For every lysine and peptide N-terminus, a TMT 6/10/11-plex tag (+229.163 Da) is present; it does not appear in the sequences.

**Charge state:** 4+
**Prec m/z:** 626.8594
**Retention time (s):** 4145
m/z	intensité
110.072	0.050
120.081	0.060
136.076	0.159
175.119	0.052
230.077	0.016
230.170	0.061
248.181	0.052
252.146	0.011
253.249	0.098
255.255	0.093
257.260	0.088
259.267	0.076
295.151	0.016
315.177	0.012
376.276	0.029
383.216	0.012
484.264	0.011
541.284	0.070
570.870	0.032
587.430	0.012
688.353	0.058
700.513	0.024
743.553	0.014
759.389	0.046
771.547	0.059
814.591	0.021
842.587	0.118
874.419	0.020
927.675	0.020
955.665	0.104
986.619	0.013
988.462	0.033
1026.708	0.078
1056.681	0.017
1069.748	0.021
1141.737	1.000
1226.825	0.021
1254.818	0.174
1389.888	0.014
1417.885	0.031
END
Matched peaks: y1 +R = 175.119 | y3 +AH = 383.216 | y4 +T = 484.264 | y5 +G = 541.284 | y6 +F = 688.353 | y7 +A = 759.389 | y8 +D = 874.419 | y9 +N = 988.462 | b1 +K = 587.430 | b2 +L = 700.513 | b3 +A = 771.547 | b4 +A = 842.587 | b5 +L = 955.665 | b6 +A = 1026.708 | b7 +D = 1141.737 | b8 +L = 1254.818 | b9 +Y = 1417.885 | y2-NH3 = 295.151 | a3 = 743.553 | a4 = 814.591 | a5 = 927.675 | a8 = 1226.825 | a9 = 1389.888 | int. ND = 230.077 | imm(H) = 110.072 | imm(F) = 120.081 | imm(Y) = 136.076 | intact tag = 230.170
Top hit: KLAALADLYVNDAFGTAHR
Reliability: 99%
Modifications: only the fixed ones | Elemental formula: C108[13C]8H184N28[15N]2O31 | Mass error: +5.3 ppm | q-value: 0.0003 | Species: Pisum sativum | Measured neutral mass: 2503.408 Da | Order not shown by the fragments: A17-H18

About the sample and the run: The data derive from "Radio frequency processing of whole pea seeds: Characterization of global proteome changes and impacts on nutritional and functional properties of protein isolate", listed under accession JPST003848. Sample: Lathyrus oleraceus subsp. oleraceus. Conditions of this sample: material: seed protein isolate. Protease for the digest: trypsin. What were the spectra measured on? Q Exactive.